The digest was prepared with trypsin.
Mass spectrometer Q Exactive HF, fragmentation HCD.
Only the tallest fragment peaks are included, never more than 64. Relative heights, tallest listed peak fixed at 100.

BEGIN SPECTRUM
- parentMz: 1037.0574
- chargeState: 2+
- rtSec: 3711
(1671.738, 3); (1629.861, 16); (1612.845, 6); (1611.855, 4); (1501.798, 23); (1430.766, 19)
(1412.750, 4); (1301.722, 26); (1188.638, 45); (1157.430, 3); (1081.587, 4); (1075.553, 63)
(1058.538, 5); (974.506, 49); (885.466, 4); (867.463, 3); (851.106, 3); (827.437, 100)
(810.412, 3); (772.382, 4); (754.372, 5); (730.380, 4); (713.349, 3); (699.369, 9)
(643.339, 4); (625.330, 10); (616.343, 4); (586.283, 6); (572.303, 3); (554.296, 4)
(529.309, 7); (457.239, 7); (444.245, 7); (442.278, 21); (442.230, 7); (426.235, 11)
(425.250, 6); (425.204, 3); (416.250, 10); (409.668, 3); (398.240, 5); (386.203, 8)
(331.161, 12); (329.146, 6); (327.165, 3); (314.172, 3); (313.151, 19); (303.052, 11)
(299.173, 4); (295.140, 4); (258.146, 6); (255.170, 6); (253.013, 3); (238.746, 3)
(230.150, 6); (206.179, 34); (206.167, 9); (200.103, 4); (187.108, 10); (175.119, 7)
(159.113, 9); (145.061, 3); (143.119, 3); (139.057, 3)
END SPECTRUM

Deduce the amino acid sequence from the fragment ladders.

The neutral mass of the precursor (m/z 1037.0574, 2+) is 2072.100 Da.

y ladder as read from the C-terminus, with water plus a proton (19.018) as the base:
y1 175.119: +156.101 = R
y(n) 442.278: +267.159 = an open gap
y(n) 529.309: +87.031 = S
y(n) 616.343: +87.034 = S
y(n) 730.380: +114.037 = N
y(n) 827.437: +97.057 = P
y(n) 974.506: +147.069 = F
y(n) 1075.553: +101.047 = T
y(n) 1188.638: +113.085 = L/I
y(n) 1301.722: +113.084 = L/I
y(n) 1430.766: +129.044 = E
y(n) 1501.798: +71.032 = A
y(n) 1629.861: +128.063 = Q
Whole peptide (MH+) minus the last y ion: 443.25 = an open gap

Series: b; read from: N-terminus; start: a proton (1.007):
b2 187.108: +186.101 = a gap consistent with S + V
b4 331.161: +144.053 = a gap consistent with G + S
b5 444.245: +113.084 = L/I
b6 572.303: +128.058 = Q
b7 643.339: +71.036 = A
b8 772.382: +129.043 = E
b9 885.466: +113.084 = L/I

Sequence with mass gaps: <gap 186.101><gap 144.053>LQAELLTFPNSS<gap 267.159>R. L stands for leucine or isoleucine, which have the same mass.

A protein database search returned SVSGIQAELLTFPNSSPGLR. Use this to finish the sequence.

SV weighs 186.100, for the gap of 186.101.
SG weighs 144.053, for the gap of 144.053.
PGL weighs 267.158, for the gap of 267.159.
Its calculated mass is 2072.090 Da, and the precursor gives 2072.100.

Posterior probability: 99%
Marked peaks:
| m/z | ion |
|---|---|
| 827.437 | y8 |
| 1075.553 | y10 |
| 974.506 | y9 |
| 1188.638 | y11 |
| 1301.722 | y12 |
| 1501.798 | y14 |
| 442.278 | y4 |
| 1430.766 | y13 |
| 313.151 | b4-H2O |
| 1629.861 | y15 |
| 331.161 | b4 |
| 426.235 | b5-H2O |
| 625.330 | b7-H2O |
| 416.250 | a5 |
| 187.108 | b2 |
| 159.113 | a2 |
| 386.203 | int. SGIQ |
| 444.245 | b5 |
| 529.309 | y5 |
| 442.230 | int. IQAE |
| 175.119 | y1 |
| 329.146 | int. QAE |
| 258.146 | int. SGI |
| 425.250 | y4-NH3 |
| 1612.845 | y15-NH3 |
| 754.372 | b8-H2O |
| 299.173 | int. GIQ |
| 616.343 | y6 |
| 643.339 | b7 |
| 772.382 | b8 |
| 554.296 | b6-H2O |
| 200.103 | int. QA |
| 885.466 | b9 |
| 1081.587 | b11-H2O |
| 1412.750 | y13-H2O |
| 730.380 | y7 |
| 1611.855 | y15-H2O |
| 572.303 | b6 |
| 314.172 | int. AEL |
| 867.463 | b9-H2O |
| 810.412 | y8-NH3 |
| 145.061 | int. SG |